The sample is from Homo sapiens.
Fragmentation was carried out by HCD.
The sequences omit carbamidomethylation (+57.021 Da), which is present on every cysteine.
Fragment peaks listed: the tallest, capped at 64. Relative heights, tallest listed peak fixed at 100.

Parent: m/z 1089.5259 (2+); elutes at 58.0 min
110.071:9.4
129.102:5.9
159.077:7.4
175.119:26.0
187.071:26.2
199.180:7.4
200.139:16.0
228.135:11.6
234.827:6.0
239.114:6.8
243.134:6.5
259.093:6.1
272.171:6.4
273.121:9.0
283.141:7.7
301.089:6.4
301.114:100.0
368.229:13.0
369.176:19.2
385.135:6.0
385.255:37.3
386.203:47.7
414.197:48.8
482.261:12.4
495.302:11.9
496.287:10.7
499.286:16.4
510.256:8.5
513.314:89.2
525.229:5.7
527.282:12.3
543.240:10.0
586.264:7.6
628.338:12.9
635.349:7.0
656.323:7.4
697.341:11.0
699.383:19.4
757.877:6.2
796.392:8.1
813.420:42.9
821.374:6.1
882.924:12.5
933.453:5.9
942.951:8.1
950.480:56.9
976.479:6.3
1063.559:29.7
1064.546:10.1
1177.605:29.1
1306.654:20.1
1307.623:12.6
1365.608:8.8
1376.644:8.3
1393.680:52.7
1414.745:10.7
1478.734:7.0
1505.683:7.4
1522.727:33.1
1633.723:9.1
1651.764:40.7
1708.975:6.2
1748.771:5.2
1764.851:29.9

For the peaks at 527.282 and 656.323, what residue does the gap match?
They sit 129.041 apart, and that matches glutamate (E) (residue mass 129.043).

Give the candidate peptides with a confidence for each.
GENILEESENLHNADQPLR
Posterior probability: 99%
Next best: -

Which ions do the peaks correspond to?
| m/z | ion |
|---|---|
| 301.114 | b3+ |
| 513.314 | y4+ |
| 950.480 | y8+ |
| 1393.680 | y12+ |
| 414.197 | b4+ |
| 386.203 | a4+ |
| 813.420 | y7+ |
| 1651.764 | y14+ |
| 385.255 | y3+ |
| 1522.727 | y13+ |
| 1764.851 | y15+ |
| 1063.559 | y9+ |
| 1177.605 | y10+ |
| 187.071 | b2+ |
| 175.119 | y1+ |
| 1306.654 | y11+ |
| 699.383 | y6+ |
| 499.286 | a5+ |
| 200.139 | int NI-CO |
| 368.229 | y3-NH3+ |
| 628.338 | y5+ |
| 882.924 | y15++ |
| 527.282 | b5+ |
| 495.302 | y4-H2O+ |
| 228.135 | int NI |
| 697.341 | y12++ |
| 496.287 | y4-NH3+ |
| 110.071 | immonium H |
| 273.121 | a3+ |
| 510.256 | b5-NH3+ |
| 1376.644 | y12-NH3+ |
| 796.392 | y7-NH3+ |
| 1505.683 | y13-NH3+ |
| 159.077 | a2+ |
| 656.323 | b6+ |
| 243.134 | int LE |
| 259.093 | int EE |
| 933.453 | y8-NH3+ |

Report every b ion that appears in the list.
b2, b3, b4, b5 and b6.

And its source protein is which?
Eukaryotic translation initiation factor 3 subunit C-like protein (EIF3CL, B5ME19), residues 422 to 440; it is shared, with other genes numbering 1.